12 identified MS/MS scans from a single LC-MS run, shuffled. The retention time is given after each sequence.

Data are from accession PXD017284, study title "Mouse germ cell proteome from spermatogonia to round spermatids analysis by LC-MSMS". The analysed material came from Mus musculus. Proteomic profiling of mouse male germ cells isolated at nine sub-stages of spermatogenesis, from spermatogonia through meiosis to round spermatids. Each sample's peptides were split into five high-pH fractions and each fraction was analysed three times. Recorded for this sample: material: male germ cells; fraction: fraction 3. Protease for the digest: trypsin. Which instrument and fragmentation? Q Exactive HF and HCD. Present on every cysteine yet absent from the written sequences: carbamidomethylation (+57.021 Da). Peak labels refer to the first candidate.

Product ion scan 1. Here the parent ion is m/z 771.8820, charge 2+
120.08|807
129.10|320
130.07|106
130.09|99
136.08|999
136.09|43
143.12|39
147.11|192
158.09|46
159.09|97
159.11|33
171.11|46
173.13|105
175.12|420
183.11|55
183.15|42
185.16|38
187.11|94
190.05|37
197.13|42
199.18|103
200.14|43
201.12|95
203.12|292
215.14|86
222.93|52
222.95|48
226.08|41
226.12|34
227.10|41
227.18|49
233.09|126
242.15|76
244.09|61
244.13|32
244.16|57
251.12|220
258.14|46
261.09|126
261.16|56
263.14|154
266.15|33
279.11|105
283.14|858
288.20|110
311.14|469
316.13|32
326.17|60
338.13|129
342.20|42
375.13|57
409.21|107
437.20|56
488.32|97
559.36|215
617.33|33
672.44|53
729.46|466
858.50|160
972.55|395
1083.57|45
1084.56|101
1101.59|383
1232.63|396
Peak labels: 175.12 [y1 +R], 288.20 [y2 +I], 488.32 [y4 +TV], 559.36 [y5 +A], 672.44 [y6 +L], 729.46 [y7 +G], 858.50 [y8 +E], 972.55 [y9 +N], 1101.59 [y10 +E], 1232.63 [y11 +M], 311.14 [b2 +YF], 158.09 [y1-NH3], 1083.57 [y10-H2O], 1084.56 [y10-NH3], 283.14 [a2], 143.12 [int GL-CO], 171.11 [int GL], 173.13 [int TV-CO], 183.11 [int TV-H2O], 201.12 [int TV], 226.08 [int EN-H2O], 233.09 [int ME-CO], 244.09 [int EN], 251.12 [int FM-CO], 261.09 [int ME], 279.11 [int FM], 375.13 [int MEN], 120.08 [Imm-F], 136.08 [Imm-Y]
Peptide: YFMENEGLATVIR
ID confidence: very high
Elution time: 72.0 minutes

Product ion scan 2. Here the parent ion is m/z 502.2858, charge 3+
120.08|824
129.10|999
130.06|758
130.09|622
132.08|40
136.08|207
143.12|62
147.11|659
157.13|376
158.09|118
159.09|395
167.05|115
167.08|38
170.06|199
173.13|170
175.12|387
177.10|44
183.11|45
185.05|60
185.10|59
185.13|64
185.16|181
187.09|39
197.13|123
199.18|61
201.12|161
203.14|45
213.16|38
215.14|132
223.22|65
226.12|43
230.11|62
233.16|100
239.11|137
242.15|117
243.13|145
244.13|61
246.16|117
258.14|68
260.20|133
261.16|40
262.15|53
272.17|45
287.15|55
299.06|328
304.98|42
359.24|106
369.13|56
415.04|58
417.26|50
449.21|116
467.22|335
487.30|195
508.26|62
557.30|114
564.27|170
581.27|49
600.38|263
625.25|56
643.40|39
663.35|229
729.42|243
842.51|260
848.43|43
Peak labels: 175.12 [y1 +R], 246.16 [y2 +A], 359.24 [y3 +L], 487.30 [y4 +Q], 600.38 [y5 +L], 729.42 [y6 +E], 842.51 [y7 +L], 239.11 [b2 +HT], 467.22 [b4 +LD], 564.27 [b5 +P], 663.35 [b6 +V], 158.09 [y1-NH3], 449.21 [b4-H2O]
Peptide: HTLDPVLELQLAR
ID confidence: very high
Elution time: 67.7 minutes

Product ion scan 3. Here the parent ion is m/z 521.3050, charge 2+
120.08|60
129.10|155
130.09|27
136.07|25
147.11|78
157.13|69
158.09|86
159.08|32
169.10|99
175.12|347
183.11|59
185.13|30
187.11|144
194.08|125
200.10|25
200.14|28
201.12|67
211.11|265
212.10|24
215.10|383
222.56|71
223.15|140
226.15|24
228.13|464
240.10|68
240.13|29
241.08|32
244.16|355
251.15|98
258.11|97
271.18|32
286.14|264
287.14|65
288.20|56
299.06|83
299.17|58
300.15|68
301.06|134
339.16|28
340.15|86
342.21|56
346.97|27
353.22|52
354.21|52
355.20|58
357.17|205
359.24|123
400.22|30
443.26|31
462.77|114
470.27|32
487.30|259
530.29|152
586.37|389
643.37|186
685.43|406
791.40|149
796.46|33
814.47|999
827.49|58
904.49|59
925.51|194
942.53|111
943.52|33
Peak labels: 175.12 [y1 +R], 288.20 [y2 +L], 359.24 [y3 +A], 487.30 [y4 +Q], 586.37 [y5 +V], 685.43 [y6 +V], 814.47 [y7 +E], 942.53 [y8 +Q], 228.13 [b2 +VQ], 357.17 [b3 +E], 158.09 [y1-NH3], 271.18 [y2-NH3], 342.21 [y3-NH3], 470.27 [y4-NH3], 796.46 [y7-H2O], 925.51 [y8-NH3], 462.77 [y8-H2O²⁺], 211.11 [b2-NH3], 339.16 [b3-H2O], 340.15 [b3-NH3], 200.14 [a2], 157.13 [int AL-CO], 185.13 [int AL], 200.10 [int QA], 240.10 [int QE-H2O], 258.11 [int QE], 299.17 [int VQA]
Peptide: VQEVVQALR
ID confidence: very high
Elution time: 36.1 minutes

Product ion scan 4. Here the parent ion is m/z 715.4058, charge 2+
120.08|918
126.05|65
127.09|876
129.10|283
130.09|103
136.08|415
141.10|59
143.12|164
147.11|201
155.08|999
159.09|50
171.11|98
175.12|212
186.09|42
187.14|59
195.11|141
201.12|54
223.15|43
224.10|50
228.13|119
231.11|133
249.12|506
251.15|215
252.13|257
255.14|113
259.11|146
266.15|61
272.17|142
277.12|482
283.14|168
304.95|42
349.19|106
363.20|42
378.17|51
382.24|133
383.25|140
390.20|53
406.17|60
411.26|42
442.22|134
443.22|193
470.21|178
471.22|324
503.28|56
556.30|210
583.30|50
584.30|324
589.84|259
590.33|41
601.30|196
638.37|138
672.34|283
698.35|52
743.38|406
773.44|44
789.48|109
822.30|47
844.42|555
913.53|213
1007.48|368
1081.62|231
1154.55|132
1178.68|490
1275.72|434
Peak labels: 147.11 [y1 +K], 390.20 [y3 +NE], 503.28 [y4 +I], 913.53 [y8], 1081.62 [y10 +PA], 1178.68 [y11 +P], 589.84 [y11²⁺], 1275.72 [y12 +P], 638.37 [y12²⁺], 155.08 [b2 +GP], 252.13 [b3 +P], 349.19 [b4 +P], 129.10 [y1-H2O], 130.09 [y1-NH3], 127.09 [a2], 266.15 [int PPA], 363.20 [int PPPA], 411.26 [int PTLV]
Peptide: GPPPPAPTLVINEK
ID confidence: very high
Likely also present: EFFYTAATNNPR, charge 2, m/z 715.84; its peaks: 175.12 [y1], 272.17 [y2], 277.12 [b2], 601.30 [y5], 672.34 [y6], 743.38 [y7], 844.42 [y8], 1154.55 [y10]
Elution time: 49.2 minutes

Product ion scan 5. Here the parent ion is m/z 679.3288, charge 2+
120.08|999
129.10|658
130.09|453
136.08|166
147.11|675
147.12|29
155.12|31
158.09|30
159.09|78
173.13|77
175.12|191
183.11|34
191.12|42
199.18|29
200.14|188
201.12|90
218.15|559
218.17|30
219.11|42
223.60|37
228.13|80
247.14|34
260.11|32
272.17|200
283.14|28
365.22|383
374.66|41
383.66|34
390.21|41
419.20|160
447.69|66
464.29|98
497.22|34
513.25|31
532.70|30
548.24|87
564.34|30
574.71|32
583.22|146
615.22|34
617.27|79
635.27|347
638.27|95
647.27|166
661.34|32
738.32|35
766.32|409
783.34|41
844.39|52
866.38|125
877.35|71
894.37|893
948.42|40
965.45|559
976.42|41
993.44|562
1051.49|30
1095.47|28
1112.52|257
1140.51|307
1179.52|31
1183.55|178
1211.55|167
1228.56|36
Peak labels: 147.11 [y1 +K], 218.15 [y2 +A], 365.22 [y3 +F], 464.29 [y4 +V], 419.20 [b3 +RFD], 548.24 [b4 +E], 635.27 [b5 +S], 766.32 [b6 +M], 383.66 [b6²⁺], 894.37 [b7 +Q], 447.69 [b7²⁺], 993.44 [b8 +V], 497.22 [b8²⁺], 1140.51 [b9 +F], 1211.55 [b10 +A], 129.10 [y1-H2O], 130.09 [y1-NH3], 200.14 [y2-H2O], 201.12 [y2-NH3], 1183.55 [y10-H2O], 617.27 [b5-H2O], 374.66 [b6-H2O²⁺], 877.35 [b7-NH3], 976.42 [b8-NH3], 738.32 [a6], 866.38 [a7], 965.45 [a8], 1112.52 [a9], 191.12 [int FA-CO], 219.11 [int FA], 228.13 [int QV], 247.14 [int VF], 260.11 [int MQ], 120.08 [Imm-F]
Peptide: RFDESMQVFAK
ID confidence: very high
Elution time: 48.3 minutes

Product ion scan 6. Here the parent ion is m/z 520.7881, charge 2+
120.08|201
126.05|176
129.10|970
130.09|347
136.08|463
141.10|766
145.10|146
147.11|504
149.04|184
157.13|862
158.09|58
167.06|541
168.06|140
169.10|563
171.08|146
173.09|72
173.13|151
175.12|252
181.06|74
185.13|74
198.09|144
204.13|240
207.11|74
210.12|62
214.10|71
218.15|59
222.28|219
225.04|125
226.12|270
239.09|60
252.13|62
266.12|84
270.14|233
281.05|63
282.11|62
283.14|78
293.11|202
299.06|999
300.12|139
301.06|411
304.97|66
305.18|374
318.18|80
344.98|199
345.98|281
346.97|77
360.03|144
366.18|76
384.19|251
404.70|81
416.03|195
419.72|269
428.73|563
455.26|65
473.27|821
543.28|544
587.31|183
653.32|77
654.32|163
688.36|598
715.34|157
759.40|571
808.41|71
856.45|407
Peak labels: 147.11 [y1 +K], 204.13 [y2 +G], 305.18 [y3 +T], 473.27 [y5 +PA], 587.31 [y6 +N], 688.36 [y7 +T], 759.40 [y8 +A], 856.45 [y9 +P], 428.73 [y9²⁺], 185.13 [b2 +AI], 129.10 [y1-H2O], 130.09 [y1-NH3], 455.26 [y5-H2O], 419.72 [y9-H2O²⁺], 157.13 [a2], 252.13 [int PAT-H2O], 270.14 [int PAT], 283.14 [int NPA], 384.19 [int PATN]
Peptide: AIPATNPATGK
ID confidence: very high
Elution time: 21.8 minutes

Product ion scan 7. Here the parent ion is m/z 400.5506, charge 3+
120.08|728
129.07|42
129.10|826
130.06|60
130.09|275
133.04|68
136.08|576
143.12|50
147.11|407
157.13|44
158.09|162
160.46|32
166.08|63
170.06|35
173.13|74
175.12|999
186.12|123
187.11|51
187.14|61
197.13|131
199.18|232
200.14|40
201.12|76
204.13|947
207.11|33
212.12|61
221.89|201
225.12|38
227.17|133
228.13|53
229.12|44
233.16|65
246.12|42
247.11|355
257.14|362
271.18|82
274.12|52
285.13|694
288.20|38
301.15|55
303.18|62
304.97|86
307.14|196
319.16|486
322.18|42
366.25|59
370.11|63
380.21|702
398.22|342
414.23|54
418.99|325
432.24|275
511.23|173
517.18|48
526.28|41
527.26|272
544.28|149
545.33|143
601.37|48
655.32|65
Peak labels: 147.11 [y1 +K], 204.13 [y2 +G], 319.16 [y3 +D], 432.24 [y4 +L], 545.33 [y5 +L], 285.13 [b2 +HF], 398.22 [b3 +L], 527.26 [b4 +E], 655.32 [b5 +Q], 129.10 [y1-H2O], 130.09 [y1-NH3], 186.12 [y2-H2O], 187.11 [y2-NH3], 301.15 [y3-H2O], 414.23 [y4-H2O], 380.21 [b3-H2O], 257.14 [a2], 199.18 [int LL-CO], 201.12 [int LD-CO], 227.17 [int LL], 229.12 [int LD], 120.08 [Imm-F]
Peptide: HFLEQLLDGK
ID confidence: very high
Elution time: 66.1 minutes

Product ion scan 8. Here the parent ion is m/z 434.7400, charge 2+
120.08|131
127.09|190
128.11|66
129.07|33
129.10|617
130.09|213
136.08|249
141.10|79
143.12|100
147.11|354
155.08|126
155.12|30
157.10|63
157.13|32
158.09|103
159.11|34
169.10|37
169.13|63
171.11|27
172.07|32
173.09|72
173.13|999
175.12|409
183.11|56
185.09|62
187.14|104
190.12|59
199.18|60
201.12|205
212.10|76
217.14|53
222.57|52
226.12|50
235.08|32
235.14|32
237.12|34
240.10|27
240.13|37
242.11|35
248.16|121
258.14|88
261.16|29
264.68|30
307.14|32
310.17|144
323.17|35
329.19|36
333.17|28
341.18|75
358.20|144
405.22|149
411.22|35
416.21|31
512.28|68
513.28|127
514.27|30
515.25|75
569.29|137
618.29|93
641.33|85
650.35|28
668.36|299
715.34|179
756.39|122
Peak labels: 147.11 [y1 +K], 310.17 [y2 +Y], 411.22 [y3 +T], 512.28 [y4 +T], 569.29 [y5 +G], 668.36 [y6 +V], 201.12 [b2 +TV], 129.10 [y1-H2O], 130.09 [y1-NH3], 650.35 [y6-H2O], 183.11 [b2-H2O], 173.13 [a2], 240.13 [int VGT-H2O], 258.14 [int VGT], 136.08 [Imm-Y]
Peptide: TVVGTTYK
ID confidence: very high
Elution time: 21.1 minutes

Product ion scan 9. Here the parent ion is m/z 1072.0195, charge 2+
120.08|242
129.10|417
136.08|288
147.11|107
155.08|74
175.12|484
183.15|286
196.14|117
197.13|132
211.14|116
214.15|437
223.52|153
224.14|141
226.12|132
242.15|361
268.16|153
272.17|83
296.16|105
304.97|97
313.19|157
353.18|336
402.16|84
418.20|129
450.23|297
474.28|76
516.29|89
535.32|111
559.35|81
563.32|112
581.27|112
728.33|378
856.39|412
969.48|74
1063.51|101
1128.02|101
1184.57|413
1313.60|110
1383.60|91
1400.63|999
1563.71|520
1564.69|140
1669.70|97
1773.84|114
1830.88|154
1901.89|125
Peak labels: 175.12 [y1 +R], 418.20 [y3 +NE], 581.27 [y4 +Y], 728.33 [y5 +F], 856.39 [y6 +Q], 969.48 [y7 +L], 1184.57 [y9 +NT], 1313.60 [y10 +E], 1400.63 [y11 +S], 1563.71 [y12 +Y], 1773.84 [y14 +PL], 1830.88 [y15 +G], 1901.89 [y16 +A], 242.15 [b2 +QL], 313.19 [b3 +A], 1383.60 [y11-NH3], 224.14 [b2-H2O], 296.16 [b3-NH3], 353.18 [b4-NH3], 450.23 [b5-NH3], 563.32 [b6-NH3], 214.15 [a2], 1063.51 [p-NH3²⁺], 155.08 [int GP], 183.15 [int PL-CO], 211.14 [int PL], 226.12 [int AGP], 268.16 [int GPL], 120.08 [Imm-F], 136.08 [Imm-Y]
Peptide: QLAGPLYSENTLQFYNER
ID confidence: very high
Elution time: 72.7 minutes

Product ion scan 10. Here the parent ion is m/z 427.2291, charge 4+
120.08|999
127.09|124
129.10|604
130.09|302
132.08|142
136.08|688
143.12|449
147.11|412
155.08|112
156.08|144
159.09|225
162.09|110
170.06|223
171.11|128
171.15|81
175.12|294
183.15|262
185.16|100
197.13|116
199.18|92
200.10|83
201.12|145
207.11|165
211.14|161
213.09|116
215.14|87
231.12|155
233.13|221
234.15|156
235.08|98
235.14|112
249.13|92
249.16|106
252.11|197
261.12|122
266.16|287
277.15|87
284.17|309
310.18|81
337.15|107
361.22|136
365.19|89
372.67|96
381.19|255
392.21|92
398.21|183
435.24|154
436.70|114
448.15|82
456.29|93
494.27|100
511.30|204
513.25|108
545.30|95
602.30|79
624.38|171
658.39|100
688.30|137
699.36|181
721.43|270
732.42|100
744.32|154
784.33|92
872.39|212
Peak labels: 147.11 [y1 +K], 284.17 [y2 +H], 398.21 [y3 +N], 511.30 [y4 +L], 624.38 [y5 +L], 721.43 [y6 +P], 361.22 [y6²⁺], 266.16 [b2 +KH], 337.15 [b5²⁺ +YED], 372.67 [b6²⁺ +A], 872.39 [b7 +Q], 436.70 [b7²⁺], 129.10 [y1-H2O], 130.09 [y1-NH3], 381.19 [y3-NH3], 494.27 [y4-NH3], 249.13 [b2-NH3], 365.19 [int LNH], 136.08 [Imm-Y]
Peptide: KHYEDAQIPLLNHK
ID confidence: very high
Elution time: 37.6 minutes

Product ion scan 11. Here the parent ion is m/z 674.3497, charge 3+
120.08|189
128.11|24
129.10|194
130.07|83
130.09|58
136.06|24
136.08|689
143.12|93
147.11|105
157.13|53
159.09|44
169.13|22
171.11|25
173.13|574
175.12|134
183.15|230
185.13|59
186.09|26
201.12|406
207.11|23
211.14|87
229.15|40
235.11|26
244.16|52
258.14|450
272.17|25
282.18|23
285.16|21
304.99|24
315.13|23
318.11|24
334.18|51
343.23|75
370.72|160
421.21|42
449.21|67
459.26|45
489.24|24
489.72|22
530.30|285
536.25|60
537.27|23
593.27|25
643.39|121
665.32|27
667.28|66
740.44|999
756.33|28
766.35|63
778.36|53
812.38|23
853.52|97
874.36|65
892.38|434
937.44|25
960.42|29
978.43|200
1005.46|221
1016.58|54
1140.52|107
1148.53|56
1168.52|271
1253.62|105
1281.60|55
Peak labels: 175.12 [y1 +R], 459.26 [y4 +NVA], 530.30 [y5 +A], 643.39 [y6 +I], 740.44 [y7 +P], 370.72 [y7²⁺], 853.52 [y8 +L], 1016.58 [y9 +Y], 892.38 [b7], 1005.46 [b8 +I], 1168.52 [b9 +Y], 1281.60 [b10 +L], 874.36 [b7-H2O], 1140.52 [a9], 143.12 [int VA-CO], 157.13 [int IA-CO], 171.11 [int VA], 183.15 [int LP-CO], 185.13 [int IA], 186.09 [int AN], 207.11 [int SF-CO], 211.14 [int LP], 235.11 [int SF], 282.18 [int PIA], 285.16 [int ANV], 120.08 [Imm-F], 136.08 [Imm-Y]
Peptide: ESFREQDIYLPIANVAR
ID confidence: very high
Elution time: 71.8 minutes

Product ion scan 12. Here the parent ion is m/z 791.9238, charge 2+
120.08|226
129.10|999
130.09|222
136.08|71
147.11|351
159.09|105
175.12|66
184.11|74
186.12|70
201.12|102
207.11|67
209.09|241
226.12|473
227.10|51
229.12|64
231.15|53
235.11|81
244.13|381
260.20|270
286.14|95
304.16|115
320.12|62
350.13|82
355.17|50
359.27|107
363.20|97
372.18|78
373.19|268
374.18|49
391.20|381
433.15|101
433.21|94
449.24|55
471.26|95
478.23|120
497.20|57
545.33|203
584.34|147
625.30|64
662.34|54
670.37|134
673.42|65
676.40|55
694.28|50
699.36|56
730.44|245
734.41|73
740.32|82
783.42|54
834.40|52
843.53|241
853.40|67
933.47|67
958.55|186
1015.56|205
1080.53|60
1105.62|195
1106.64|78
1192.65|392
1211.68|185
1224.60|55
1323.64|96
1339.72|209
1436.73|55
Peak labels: 147.11 [y1 +K], 260.20 [y2 +I], 359.27 [y3 +V], 545.33 [y5 +GE], 673.42 [y6 +K], 730.44 [y7 +G], 843.53 [y8 +L], 958.55 [y9 +D], 1105.62 [y10 +F], 1192.65 [y11 +S], 1339.72 [y12 +F], 670.37 [y12²⁺], 734.41 [y13²⁺ +K], 244.13 [b2 +DK], 391.20 [b3 +F], 478.23 [b4 +S], 625.30 [b5 +F], 740.32 [b6 +D], 853.40 [b7 +L], 1224.60 [b11], 1323.64 [b12 +V], 662.34 [b12²⁺], 1436.73 [b13 +I], 129.10 [y1-H2O], 130.09 [y1-NH3], 226.12 [b2-H2O], 227.10 [b2-NH3], 373.19 [b3-H2O], 363.20 [a3], 783.42 [p-NH3²⁺], 186.12 [int GK], 201.12 [int DL-CO], 207.11 [int FS-CO], 229.12 [int DL], 235.11 [int FS], 350.13 [int SFD], 372.18 [int GKGE], 433.21 [int FDLG], 497.20 [int FSFD], 120.08 [Imm-F]
Peptide: DKFSFDLGKGEVIK
ID confidence: very high
Elution time: 56.0 minutes